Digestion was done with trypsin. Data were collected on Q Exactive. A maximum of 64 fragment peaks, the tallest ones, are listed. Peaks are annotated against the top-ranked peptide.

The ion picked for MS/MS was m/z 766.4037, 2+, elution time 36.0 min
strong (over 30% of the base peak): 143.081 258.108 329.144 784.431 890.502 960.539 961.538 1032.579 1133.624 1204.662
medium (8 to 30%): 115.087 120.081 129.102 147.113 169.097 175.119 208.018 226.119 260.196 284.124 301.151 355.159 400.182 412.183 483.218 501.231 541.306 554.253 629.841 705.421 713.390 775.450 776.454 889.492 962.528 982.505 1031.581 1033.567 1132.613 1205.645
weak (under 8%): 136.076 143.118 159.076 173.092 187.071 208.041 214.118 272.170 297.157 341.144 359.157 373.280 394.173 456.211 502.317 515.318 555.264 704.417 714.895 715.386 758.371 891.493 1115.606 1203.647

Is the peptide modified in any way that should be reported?
No reportable modification.

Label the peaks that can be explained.
y1 147.113; y2 260.196; y3 373.280; y4 502.317; y6 704.417; y7 775.450; y8 889.492; y9 960.539; y10 1031.581; y11 1132.613; y12 1203.647; b2 143.081; b3 258.108; b4 329.144; b5 400.182; b6 501.231; y1-H2O 129.102; y11-NH3 1115.606; b6-H2O 483.218; b7-H2O 554.253; a2 115.087; a4 301.151; internal DAAT 359.157

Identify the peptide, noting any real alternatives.
AADAATAANATTEILK
Conf.: 0.99
Alternative assignments: nothing close

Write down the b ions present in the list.
b2, b3, b4, b5 and b6.

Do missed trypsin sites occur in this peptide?
Zero.